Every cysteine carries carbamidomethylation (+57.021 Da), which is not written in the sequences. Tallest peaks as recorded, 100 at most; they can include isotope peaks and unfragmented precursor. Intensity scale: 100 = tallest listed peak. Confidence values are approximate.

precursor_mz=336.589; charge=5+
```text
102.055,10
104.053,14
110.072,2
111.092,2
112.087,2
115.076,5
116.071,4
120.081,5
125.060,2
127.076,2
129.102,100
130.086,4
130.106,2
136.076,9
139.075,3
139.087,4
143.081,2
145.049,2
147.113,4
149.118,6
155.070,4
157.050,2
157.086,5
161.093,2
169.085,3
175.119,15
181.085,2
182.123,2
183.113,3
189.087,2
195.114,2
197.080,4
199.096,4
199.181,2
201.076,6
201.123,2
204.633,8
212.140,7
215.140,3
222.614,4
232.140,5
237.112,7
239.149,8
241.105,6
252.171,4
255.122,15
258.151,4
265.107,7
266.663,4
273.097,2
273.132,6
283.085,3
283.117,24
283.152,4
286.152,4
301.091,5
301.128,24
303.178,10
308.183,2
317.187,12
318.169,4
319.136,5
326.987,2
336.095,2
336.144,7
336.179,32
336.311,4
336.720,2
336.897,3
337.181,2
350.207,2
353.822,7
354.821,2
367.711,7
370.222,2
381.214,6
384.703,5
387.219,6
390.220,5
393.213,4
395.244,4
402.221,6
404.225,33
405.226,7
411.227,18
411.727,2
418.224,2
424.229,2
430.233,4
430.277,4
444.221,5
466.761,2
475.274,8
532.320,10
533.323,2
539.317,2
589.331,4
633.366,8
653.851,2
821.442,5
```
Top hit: MKIEEVKSTTKTQR
ID confidence: 99%
PTMs: none
Chemical formula: C70H127N21O24S
Bonds covered: 11 of 13
Protein: RuvB-like 1 (RUVBL1, Q9Y265)
Organism: Homo sapiens
Precursor neutral mass: 1677.909 Da
Order not fixed by the main ion series: M1-I3
Peak labels:
  102.06 imm E
  104.05 imm M
  112.09 imm R-NH3
  175.12 y1+
  258.15 y4-NH3++
  266.66 y4++
  286.15 y2-NH3+
  303.18 y2+
  308.18 y5-H2O++
  317.19 y5++
  350.21 y9+++
  367.71 y6++
  402.22 y7-H2O++
  404.23 y3+
  405.23 y3+ M+1
  411.23 y7++
  411.73 y7++ M+1
  466.76 y8-NH3++
  475.27 y8++
  532.32 y4+
  533.32 y4+ M+1
  589.33 y10++
  633.37 y5+
  653.85 y11++
  821.44 y7+

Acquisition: Sample: Homo sapiens. Experimental condition: material: ejaculated spermatozoa. The peptides come from proteins digested with trypsin. The peptide ions were fragmented by HCD.